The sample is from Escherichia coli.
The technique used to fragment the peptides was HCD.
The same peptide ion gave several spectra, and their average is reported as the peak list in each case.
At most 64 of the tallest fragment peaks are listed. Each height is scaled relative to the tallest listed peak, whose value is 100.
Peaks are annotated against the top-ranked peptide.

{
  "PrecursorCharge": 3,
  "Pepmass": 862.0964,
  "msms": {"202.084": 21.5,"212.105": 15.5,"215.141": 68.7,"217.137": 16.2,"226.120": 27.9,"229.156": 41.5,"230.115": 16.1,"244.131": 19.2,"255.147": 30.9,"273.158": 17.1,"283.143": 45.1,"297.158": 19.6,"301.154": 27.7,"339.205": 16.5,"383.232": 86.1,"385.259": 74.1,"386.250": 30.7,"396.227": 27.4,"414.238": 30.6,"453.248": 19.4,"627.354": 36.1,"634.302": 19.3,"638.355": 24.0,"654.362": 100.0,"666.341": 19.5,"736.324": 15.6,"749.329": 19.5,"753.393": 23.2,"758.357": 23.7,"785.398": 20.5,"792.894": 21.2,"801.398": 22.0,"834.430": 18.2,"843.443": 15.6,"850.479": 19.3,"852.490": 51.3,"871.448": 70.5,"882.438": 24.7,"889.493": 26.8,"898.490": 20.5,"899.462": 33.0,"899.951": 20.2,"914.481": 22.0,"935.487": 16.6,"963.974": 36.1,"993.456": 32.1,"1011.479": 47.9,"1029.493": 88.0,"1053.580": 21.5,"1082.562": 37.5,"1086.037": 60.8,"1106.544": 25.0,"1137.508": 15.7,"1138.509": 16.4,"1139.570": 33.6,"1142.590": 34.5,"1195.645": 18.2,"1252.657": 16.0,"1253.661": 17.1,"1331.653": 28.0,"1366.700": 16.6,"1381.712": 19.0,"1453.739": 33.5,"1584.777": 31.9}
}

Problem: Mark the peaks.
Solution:
ion	m/z
y7	753.39
y8 +E	882.44
y9 +E	1011.48
y10 +K	1139.57
y11 +L	1252.66
y12 +N	1366.70
y13 +S	1453.74
y14 +M	1584.78
y14++	792.89
y16++ +NV	899.46
y17++ +E	963.97
y18++ +M	1029.49
y19++ +I	1086.04
y20++ +L	1142.59
b3 +GGS	202.08
b4 +V	301.15
b5 +L	414.24
b4-H2O	283.14
b5-H2O	396.23
a4	273.16
int GSV-H2O	226.12
int GSV	244.13
y16++ isotope	899.95
y11 isotope	1253.66

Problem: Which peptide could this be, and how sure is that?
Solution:
- GGSVLIMENVMSNLKEESASSFVR - 0.99

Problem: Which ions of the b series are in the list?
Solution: b3, b4 and b5.

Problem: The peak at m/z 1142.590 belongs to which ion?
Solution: At m/z 1142.590 the ion is y20++, which denotes the last 20 residues (LIMENVMSNLKEESASSFVR), charge 2+.

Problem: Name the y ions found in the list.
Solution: y7, y8, y9, y10, y11, y12, y13, y14, y16, y17, y18, y19 and y20.